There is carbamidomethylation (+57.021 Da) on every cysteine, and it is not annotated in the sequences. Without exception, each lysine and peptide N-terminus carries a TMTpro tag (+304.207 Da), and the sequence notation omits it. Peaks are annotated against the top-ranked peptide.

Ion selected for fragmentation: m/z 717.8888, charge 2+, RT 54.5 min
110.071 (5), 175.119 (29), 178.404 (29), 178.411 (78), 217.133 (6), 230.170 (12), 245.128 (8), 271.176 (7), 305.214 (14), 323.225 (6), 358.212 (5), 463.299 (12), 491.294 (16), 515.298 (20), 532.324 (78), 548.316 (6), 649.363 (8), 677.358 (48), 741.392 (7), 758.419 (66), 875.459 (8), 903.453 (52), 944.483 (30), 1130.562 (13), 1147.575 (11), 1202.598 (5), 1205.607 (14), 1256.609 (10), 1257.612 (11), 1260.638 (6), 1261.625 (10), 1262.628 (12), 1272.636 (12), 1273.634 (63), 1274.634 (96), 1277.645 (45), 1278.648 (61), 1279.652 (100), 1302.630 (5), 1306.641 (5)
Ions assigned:
* 175.119 = y1
* 271.176 = y2-NH3
* 305.214 = intact tag
* 358.212 = internal-PFL
* 463.299 = a1
* 491.294 = b1
* 515.298 = y4-NH3
* 532.324 = y4
* 548.316 = b2
* 649.363 = a3
* 677.358 = b3
* 741.392 = y6-NH3
* 758.419 = y6
* 875.459 = a5
* 903.453 = b5
* 944.483 = y8
* 1147.575 = b7
Best match: WGEPEPFLR, 99%
Mods: only the fixed ones
Calculated mass: 1433.7628 Da
Share of listed intensity explained: 41%
Backbone bonds with an ion: 6 of 8
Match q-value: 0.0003
Taxon: Homo sapiens
Observed mass: 1433.763 Da
Order not fixed by the main ion series: P4-E5, P6-F7

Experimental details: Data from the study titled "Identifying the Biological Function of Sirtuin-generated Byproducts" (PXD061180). Organism of origin: Homo sapiens. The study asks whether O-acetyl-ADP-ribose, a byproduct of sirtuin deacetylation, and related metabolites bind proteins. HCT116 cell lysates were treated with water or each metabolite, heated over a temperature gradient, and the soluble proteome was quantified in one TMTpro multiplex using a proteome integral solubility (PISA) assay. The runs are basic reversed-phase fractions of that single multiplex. Recorded for this sample: strain: HCT116; material: cell lysate; extract: soluble fraction after 48-58 °C heat gradient; multiplexed treatments: water control, O-acetyl-ADP-ribose, ADP-ribose, nicotinamide, NAD, AMP (1 mM each). Digestion protease: trypsin. MS2 spectra: HCD, acquired on Orbitrap Fusion Lumos.